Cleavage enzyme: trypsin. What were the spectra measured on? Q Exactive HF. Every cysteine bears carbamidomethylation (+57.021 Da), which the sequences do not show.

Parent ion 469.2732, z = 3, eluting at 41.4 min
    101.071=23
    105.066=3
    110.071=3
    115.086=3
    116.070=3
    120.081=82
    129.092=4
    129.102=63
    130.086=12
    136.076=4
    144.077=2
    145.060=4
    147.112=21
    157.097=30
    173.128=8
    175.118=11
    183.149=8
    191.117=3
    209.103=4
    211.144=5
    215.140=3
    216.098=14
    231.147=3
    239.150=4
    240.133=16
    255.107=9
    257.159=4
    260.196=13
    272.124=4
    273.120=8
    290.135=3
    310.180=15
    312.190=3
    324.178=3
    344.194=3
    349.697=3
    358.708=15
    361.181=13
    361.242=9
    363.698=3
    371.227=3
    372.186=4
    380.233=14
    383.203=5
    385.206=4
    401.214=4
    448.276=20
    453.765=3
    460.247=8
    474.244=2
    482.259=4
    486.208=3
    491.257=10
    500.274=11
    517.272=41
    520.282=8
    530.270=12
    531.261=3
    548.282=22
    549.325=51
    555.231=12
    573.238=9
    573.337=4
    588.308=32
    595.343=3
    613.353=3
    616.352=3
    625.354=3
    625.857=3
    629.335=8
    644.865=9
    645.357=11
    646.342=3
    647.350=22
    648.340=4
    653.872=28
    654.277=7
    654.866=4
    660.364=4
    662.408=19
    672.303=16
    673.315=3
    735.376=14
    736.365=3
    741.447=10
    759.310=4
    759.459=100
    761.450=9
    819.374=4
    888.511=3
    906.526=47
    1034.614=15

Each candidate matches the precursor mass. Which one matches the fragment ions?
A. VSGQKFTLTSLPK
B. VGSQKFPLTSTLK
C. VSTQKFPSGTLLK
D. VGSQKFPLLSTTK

VGSQKFPLTSTLK, option B. The b and y ion matches total 11 for A, 18 for B, 4 for C and 15 for D.

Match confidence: 99%
Labelled peaks: [(147.112, "y1 +K"), (260.196, "y2 +L"), (361.242, "y3 +T"), (448.276, "y4 +S"), (549.325, "y5 +T"), (662.408, "y6 +L"), (759.459, "y7 +P"), (380.233, "y7 2+"), (906.526, "y8 +F"), (453.765, "y8 2+"), (1034.614, "y9 +K"), (625.354, "y11 2+ +SQ"), (653.872, "y12 2+ +G"), (157.097, "b2 +VG"), (372.186, "b4 +SQ"), (500.274, "b5 +K"), (647.350, "b6 +F"), (324.178, "b6 2+"), (130.086, "y1-NH3"), (741.447, "y7-H2O"), (371.227, "y7-H2O 2+"), (888.511, "y8-H2O"), (573.337, "y10-NH3 2+"), (616.352, "y11-H2O 2+"), (644.865, "y12-H2O 2+"), (645.357, "y12-NH3 2+"), (629.335, "b6-H2O"), (363.698, "b7-H2O 2+"), (129.102, "a2"), (344.194, "a4"), (145.060, "internal-GS"), (183.149, "internal-PL-CO"), (211.144, "internal-PL"), (215.140, "internal-LT"), (216.098, "internal-SQ"), (255.107, "internal-GSQ-H2O"), (257.159, "internal-QK"), (272.124, "internal-TST-H2O"), (273.120, "internal-GSQ"), (290.135, "internal-TST"), (312.190, "internal-PLT"), (401.214, "internal-GSQK"), (491.257, "internal-SQKF"), (613.353, "internal-PLTSTL"), (101.071, "Imm-Q"), (120.081, "Imm-F"), (625.857, "y11 2+ 13C")]